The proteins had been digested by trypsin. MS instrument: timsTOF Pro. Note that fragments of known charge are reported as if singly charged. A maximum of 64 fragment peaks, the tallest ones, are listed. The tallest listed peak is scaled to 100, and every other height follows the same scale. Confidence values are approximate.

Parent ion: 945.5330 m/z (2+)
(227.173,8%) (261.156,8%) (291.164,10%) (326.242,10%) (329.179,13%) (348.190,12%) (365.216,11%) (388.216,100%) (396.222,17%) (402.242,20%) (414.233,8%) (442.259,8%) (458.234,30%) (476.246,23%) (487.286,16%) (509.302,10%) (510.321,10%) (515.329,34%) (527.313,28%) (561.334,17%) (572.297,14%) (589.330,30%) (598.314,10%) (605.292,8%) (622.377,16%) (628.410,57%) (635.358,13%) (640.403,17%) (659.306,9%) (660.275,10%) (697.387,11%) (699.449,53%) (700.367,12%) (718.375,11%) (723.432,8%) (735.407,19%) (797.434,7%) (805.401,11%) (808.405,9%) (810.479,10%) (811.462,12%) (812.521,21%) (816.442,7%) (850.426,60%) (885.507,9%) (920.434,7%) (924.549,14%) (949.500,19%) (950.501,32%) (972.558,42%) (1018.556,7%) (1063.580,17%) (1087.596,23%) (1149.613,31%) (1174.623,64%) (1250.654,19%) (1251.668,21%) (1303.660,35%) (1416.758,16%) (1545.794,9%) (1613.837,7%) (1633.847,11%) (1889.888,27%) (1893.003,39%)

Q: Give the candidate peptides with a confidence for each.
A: ILVNSITSLVN(deam)TFVPSGK
Estimated probability: 99%
Also possible: none

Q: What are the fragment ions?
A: b2 227.17; y3 291.16; b3 326.24; internal TFV 348.19; y4 388.22; internal LVNS 414.23; y5 487.29; b5-H2O 509.30; b5 527.31; b6-H2O 622.38; b6 640.40; y7-NH3 718.38; b7-H2O 723.43; y7 735.41; b8-H2O 810.48; b8-NH3 811.46; y8 850.43; b9-NH3 924.55; y9 949.50; y11 1149.61; y12 1250.65; y12 M+1 1251.67

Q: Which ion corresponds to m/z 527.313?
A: The peak at m/z 527.313 is the ion b5, which here means the first 5 residues (ILVNS), charge 1+.

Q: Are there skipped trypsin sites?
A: None were missed.